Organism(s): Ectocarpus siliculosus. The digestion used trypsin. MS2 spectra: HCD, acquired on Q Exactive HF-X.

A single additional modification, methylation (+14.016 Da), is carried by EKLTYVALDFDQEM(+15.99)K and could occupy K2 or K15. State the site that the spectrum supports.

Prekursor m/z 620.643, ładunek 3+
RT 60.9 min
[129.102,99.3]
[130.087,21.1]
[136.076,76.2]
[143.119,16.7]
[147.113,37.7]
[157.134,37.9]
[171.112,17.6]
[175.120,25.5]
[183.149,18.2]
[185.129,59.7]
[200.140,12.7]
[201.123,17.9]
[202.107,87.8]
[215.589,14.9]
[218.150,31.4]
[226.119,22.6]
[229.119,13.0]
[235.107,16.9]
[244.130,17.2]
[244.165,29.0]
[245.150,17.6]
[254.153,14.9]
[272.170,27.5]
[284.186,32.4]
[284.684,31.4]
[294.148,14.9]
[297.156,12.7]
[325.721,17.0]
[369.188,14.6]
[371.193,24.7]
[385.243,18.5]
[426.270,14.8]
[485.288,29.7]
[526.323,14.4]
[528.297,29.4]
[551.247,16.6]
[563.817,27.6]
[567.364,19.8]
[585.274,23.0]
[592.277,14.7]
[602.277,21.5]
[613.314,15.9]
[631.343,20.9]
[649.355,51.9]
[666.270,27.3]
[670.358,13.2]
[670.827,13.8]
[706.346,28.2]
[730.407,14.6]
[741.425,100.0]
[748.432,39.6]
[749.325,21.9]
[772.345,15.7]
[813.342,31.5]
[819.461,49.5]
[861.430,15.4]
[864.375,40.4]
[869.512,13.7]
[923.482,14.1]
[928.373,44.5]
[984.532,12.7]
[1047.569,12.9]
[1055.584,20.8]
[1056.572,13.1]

There is a fit between b5+ at 649.355, b7+ at 819.461 and y7+ at 928.373 and K2, and none between b5+ at 649.355, b7+ at 819.461 and y7+ at 928.373 and K15. Modification site K2, peptide EK(+14.02)LTYVALDFDQEM(+15.99)K.

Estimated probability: 99%
Marked peaks:
- y1-H2O+, 129.102
- y1-NH3+, 130.087
- imm Y, 136.076
- y1+, 147.113
- a2+, 244.165
- b2-H2O+, 254.153
- y2+, 294.148
- b3+, 385.243
- y4+, 551.247
- y5-CH4SO+, 602.277
- b5-H2O+, 631.343
- b5+, 649.355
- y5+, 666.270
- b6-H2O+, 730.407
- b6+, 748.432
- y6+, 813.342
- b7+, 819.461
- y7-CH4SO+, 864.375
- y7+, 928.373
- b9+, 1047.569